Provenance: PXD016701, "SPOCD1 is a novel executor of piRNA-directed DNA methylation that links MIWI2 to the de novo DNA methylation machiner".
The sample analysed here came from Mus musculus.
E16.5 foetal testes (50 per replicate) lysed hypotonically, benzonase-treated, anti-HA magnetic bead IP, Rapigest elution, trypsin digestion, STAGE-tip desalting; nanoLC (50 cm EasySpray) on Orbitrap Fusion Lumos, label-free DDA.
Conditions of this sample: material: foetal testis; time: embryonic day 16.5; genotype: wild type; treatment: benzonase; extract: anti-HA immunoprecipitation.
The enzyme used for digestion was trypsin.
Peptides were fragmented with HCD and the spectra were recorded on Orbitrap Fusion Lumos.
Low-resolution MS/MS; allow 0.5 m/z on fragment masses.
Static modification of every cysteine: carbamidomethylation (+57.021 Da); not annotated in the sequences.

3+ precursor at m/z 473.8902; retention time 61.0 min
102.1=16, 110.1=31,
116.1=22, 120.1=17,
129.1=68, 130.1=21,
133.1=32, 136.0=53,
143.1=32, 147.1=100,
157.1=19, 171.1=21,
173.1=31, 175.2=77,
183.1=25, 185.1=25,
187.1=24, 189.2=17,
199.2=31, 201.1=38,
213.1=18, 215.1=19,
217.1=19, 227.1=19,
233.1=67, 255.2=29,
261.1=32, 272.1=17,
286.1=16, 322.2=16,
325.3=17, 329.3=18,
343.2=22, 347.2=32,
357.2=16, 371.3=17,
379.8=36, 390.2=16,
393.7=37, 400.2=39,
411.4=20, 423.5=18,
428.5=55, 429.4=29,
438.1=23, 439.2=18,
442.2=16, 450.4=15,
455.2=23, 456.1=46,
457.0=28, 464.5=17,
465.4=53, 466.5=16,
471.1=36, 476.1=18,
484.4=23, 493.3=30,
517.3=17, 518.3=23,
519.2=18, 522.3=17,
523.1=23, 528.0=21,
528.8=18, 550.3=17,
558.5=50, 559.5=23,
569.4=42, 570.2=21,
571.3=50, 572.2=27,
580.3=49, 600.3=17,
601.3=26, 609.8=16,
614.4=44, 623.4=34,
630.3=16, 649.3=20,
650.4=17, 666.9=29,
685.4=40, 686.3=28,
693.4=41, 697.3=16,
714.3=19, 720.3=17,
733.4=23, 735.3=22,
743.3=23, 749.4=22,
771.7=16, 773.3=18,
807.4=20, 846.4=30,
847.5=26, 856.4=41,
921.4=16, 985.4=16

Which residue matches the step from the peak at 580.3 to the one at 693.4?
A gap of 113.1 fits leucine or isoleucine (L/I), residue mass 113.1.

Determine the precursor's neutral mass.
The m/z less the proton mass (1.00728), all multiplied by 3, is 1418.649 Da.

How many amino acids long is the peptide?
11 residues in total.

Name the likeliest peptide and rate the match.
SSEMEYINKYR (0.99)

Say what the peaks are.
175.2 y1; 580.3 y4; 693.4 y5; 347.2 y5++; 856.4 y6; 985.4 y7; 493.3 y7++; 666.9 y10++; 286.1 b3-H2O; 147.1 a2; 157.1 y1-H2O or b2-H2O; 623.4 y9++ or b10++; 136.0 immonium Y